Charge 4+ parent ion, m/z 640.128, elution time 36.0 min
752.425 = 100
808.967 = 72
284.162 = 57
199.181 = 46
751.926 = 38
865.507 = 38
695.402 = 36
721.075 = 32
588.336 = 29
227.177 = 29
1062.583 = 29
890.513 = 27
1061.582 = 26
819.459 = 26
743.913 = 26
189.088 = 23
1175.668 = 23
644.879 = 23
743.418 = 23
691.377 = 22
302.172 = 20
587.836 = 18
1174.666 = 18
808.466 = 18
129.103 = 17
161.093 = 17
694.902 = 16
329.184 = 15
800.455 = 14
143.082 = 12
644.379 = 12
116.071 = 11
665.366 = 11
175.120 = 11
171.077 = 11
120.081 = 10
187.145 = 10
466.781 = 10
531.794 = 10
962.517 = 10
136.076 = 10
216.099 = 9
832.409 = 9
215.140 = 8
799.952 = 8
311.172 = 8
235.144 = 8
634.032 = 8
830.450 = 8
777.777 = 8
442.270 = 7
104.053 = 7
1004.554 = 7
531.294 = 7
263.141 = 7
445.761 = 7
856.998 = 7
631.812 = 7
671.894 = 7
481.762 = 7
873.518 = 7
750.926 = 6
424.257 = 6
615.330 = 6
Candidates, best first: {"LLVAPLEALHGTPVVDIKTSLSQR": "fairly high"}
Mods: none
Matched intensity: 16%
Backbone bonds with an ion: 7 of 23
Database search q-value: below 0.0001
Taxon: Nitratidesulfovibrio vulgaris
Neutral mass: 2556.483 Da
Residues the ladder does not order: V3-A4, P5-H10, G11-T12, P13-D16, I17-K18, T19-Q23
Assignments: y1 175.12, a2 199.18, b2 227.18, LSQ-H2O internal 311.17, LSQ internal 329.18, y8++ 466.78, y12++ 671.89, y6 691.38, y20+++ 721.08, y14++ 750.93, y22+++ 777.78
Probable second peptide in the scan: STLLNTILGNPKYEVVR [z=3] - b2 189.09, b3 302.17, y5 665.37, y7 890.51, y8 1004.55, y9 1061.58, y10 1174.67

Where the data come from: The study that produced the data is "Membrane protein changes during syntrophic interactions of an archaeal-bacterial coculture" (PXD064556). Species listed for the study: Nitratidesulfovibrio vulgaris str. Hildenborough and Methanococcus maripaludis S2. The sample: material: whole cells; medium: CCMA medium, anaerobic, 37 °C; time: stationary phase. Digestion: trypsin. Recorded with HCD fragmentation (instrument: Orbitrap Exploris 480).